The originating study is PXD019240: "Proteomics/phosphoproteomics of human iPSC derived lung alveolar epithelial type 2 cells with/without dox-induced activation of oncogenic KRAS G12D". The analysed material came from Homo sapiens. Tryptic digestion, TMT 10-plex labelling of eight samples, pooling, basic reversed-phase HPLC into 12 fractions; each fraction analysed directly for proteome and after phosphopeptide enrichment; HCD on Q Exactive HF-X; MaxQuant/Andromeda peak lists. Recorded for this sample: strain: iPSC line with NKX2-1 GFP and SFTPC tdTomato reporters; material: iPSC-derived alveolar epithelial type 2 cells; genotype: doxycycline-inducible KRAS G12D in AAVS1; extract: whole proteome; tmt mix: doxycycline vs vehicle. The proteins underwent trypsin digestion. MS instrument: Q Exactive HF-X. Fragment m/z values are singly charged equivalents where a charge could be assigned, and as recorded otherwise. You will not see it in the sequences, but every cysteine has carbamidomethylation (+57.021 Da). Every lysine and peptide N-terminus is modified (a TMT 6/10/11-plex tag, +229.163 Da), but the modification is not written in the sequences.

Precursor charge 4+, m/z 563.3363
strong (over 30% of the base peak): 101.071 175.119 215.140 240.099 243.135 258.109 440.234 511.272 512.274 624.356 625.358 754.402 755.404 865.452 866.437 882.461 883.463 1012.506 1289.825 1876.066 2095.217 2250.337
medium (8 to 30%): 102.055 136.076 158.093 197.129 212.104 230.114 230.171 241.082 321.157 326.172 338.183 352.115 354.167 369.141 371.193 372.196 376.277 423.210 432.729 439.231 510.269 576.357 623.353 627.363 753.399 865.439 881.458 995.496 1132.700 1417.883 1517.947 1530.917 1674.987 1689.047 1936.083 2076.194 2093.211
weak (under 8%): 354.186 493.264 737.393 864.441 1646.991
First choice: KMVKDQQEAEK
Confidence: 0.90
Theoretical neutral mass: 2249.3225 Da
Mass error: -2.8 ppm
Share of listed intensity explained: 16%
Cleavages seen: 4 of 10
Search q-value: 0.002
Protein match: Cytoplasmic dynein 1 heavy chain 1 (DYNC1H1, Q14204)
Position in protein: 3242-3252
Order not fixed by the main ion series: K1-D5, Q7-E8, A9-E10
Peak identities: 2250.34 -> prec; 1289.83 -> b5; 101.07 -> imm(Q); 230.17 -> tag ion; 102.06 -> imm(E); 1674.99 -> b8; 576.36 -> y3; 376.28 -> y1; 1417.88 -> b6; 1646.99 -> a8